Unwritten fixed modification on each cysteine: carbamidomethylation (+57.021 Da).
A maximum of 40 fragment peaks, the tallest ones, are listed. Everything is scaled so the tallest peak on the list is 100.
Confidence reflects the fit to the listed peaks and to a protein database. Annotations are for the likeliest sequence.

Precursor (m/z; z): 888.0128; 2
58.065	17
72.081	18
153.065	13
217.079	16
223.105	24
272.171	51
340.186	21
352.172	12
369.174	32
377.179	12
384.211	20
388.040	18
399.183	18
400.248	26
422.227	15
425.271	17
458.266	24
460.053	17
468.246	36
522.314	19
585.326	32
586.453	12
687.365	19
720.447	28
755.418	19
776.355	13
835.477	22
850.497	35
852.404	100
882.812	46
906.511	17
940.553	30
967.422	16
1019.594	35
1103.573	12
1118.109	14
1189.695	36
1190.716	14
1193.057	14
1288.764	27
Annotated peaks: y2 = 272.171 | y4 = 522.314 | y6 = 720.447 | y7 = 835.477 | y8 = 906.511 | y9 = 1019.594 | y11 = 1189.695 | y12 = 1288.764 | b6 = 585.326 | b8 = 755.418 | b4-18 = 369.174 | b5-18 = 468.246 | b9-18 = 850.497 | internal DT = 217.079 | imm(V) = 72.081
Candidate peptides: {"GLDTVVGLLADVVLHPR as its M+1 isotope": "90%"}
Mods: none
Chemical formula: C80H136N22O23
Calculated mass: 1773.0149 Da
Intensity explained: 44%
Bonds covered: 8 of 16
Measured neutral mass: 1774.011 Da (M+1 peak)
Order not shown by the fragments: G1-V5, G7-L8, L14-H15, P16-R17

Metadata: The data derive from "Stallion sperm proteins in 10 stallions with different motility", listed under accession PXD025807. Taxonomy: Equus caballus. Sample conditions: material: spermatozoa; method: reversed-phase UHPLC, positive ESI, Q-TOF, auto MS/MS, label-free. Digest: trypsin. Acquired with CID fragmentation.